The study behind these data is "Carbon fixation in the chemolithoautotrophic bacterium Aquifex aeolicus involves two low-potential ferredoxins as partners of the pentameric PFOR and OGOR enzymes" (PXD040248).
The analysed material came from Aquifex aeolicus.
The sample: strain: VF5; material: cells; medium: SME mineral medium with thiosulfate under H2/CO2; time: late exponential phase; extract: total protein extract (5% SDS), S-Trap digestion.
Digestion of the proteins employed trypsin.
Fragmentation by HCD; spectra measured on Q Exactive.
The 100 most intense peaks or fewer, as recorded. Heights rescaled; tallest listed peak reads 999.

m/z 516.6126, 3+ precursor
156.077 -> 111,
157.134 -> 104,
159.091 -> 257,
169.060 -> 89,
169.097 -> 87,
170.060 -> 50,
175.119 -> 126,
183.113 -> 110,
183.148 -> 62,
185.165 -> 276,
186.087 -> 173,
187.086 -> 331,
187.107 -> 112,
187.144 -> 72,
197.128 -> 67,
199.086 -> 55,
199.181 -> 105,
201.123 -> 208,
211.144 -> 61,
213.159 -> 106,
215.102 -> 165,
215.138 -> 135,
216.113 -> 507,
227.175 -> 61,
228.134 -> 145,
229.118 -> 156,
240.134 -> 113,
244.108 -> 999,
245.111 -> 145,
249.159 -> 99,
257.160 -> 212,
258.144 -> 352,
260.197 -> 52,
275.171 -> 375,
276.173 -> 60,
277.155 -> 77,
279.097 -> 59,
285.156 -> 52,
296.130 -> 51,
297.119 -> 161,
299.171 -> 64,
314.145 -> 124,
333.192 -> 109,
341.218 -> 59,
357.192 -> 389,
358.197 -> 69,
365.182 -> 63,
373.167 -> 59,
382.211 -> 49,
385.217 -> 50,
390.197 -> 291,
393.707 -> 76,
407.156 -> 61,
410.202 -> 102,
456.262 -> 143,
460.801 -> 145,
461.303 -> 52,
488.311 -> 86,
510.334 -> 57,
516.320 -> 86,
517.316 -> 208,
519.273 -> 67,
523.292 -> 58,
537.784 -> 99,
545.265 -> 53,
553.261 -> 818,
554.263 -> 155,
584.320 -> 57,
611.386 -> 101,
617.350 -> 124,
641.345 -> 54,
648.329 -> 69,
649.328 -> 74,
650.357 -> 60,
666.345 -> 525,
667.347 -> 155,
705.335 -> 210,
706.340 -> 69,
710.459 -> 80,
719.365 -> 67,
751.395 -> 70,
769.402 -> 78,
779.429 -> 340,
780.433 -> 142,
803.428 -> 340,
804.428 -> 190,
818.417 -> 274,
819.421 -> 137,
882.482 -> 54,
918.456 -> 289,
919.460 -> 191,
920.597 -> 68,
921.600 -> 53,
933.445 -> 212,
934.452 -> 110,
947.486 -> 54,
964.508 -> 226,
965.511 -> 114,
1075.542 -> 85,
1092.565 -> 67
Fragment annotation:
| m/z | ion |
|---|---|
| 275.171 | y2 +QK |
| 390.197 | y3 +D |
| 553.261 | y4 +Y |
| 666.345 | y5 +L |
| 779.429 | y6 +L |
| 964.508 | y8 +GQ |
| 1092.565 | y9 +Q |
| 244.108 | b2 +GW |
| 357.192 | b3 +L |
| 456.262 | b4 +V |
| 584.320 | b5 +Q |
| 641.345 | b6 +G |
| 769.402 | b7 +Q |
| 882.482 | b8 +L |
| 257.160 | y2-H2O |
| 258.144 | y2-NH3 |
| 648.329 | y5-H2O |
| 947.486 | y8-NH3 |
| 1075.542 | y9-NH3 |
| 537.784 | y9-H2O++ |
| 751.395 | b7-H2O |
| 216.113 | a2 |
| 185.165 | internal LV-CO |
| 186.087 | internal QG |
| 199.181 | internal LL-CO |
| 213.159 | internal LV |
| 227.175 | internal LL |
| 228.134 | internal VQ |
| 249.159 | internal LY-CO |
| 277.155 | internal LY |
| 279.097 | internal YD |
| 285.156 | internal VQG |
| 299.171 | internal GQL |
| 314.145 | internal QGQ |
| 341.218 | internal LVQ |
| 407.156 | internal YDQ |
| 159.091 | imm(W) |
| 245.111 | b2 iso1 |
| 276.173 | y2 iso1 |
| 358.197 | b3 iso1 |
| 554.263 | y4 iso1 |
| 667.347 | y5 iso1 |
| 780.433 | y6 iso1 |
| 965.511 | y8 iso1 |
ID: GWLVQGQLLYDQK 99%
Modified residues: none | Theoretical neutral mass: 1546.8144 Da | Precursor error: +1.0 ppm | Intensity explained: 57% | Cleavages seen: 10 of 12 | Neutral mass: 1546.816 Da | Termini: one end was not made by the enzyme | Order taken from the database: G1-W2, Q12-K13